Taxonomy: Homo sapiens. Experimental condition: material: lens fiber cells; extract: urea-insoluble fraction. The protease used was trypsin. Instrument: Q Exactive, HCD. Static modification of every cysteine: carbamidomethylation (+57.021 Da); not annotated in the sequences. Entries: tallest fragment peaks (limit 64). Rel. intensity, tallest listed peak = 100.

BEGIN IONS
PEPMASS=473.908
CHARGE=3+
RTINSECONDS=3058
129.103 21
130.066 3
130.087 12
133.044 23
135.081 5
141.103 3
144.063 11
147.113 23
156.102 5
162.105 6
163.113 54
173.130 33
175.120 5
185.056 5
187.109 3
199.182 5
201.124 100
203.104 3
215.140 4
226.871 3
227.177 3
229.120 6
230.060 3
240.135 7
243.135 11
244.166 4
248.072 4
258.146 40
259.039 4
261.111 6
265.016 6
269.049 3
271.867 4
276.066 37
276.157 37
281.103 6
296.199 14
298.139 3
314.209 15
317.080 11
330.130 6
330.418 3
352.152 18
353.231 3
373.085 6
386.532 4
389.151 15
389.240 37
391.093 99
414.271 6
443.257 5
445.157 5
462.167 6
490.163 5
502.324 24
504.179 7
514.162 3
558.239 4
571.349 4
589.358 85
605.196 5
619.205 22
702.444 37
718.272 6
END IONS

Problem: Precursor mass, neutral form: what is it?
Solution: By the relation M = (m/z − 1.00728) × 3, M is 1418.702 Da.

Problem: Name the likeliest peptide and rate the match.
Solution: DICN(deam)DVLSLLEK
How sure: 99%
Close rivals: none

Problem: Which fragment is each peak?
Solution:
| m/z | ion |
|---|---|
| 129.10 | y1-H2O |
| 130.07 | y2-NH3++ |
| 130.09 | y1-NH3 |
| 133.04 | C(cam) immonium |
| 147.11 | y1 |
| 199.18 | internal LL-CO |
| 201.12 | a2 |
| 215.14 | internal LE-CO |
| 227.18 | internal LL |
| 229.12 | b2 |
| 243.14 | internal LE |
| 248.07 | internal CN(deam)-CO |
| 258.15 | y2-H2O |
| 276.07 | internal CN(deam) |
| 276.16 | y2 |
| 296.20 | internal LSL-H2O |
| 314.21 | internal LSL |
| 330.13 | internal N(deam)DV |
| 389.15 | b3 |
| 389.24 | y3 |
| 391.09 | internal CN(deam)D |
| 490.16 | internal CN(deam)DV |
| 502.32 | y4 |
| 504.18 | b4 |
| 571.35 | y5-H2O |
| 589.36 | y5 |
| 619.21 | b5 |
| 702.44 | y6 |
| 718.27 | b6 |

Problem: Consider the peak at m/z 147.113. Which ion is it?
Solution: Identity of m/z 147.113: y1 - the last residue (K), charge 1+.

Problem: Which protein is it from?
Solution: 14-3-3 protein zeta/delta (YWHAZ, P63104), residues 92 to 103.

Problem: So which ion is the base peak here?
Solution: The signal at m/z 201.124 corresponds to a2, namely the first 2 residues (DI), charge 1+, minus CO.

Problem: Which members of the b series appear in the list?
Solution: b2, b3, b4, b5 and b6.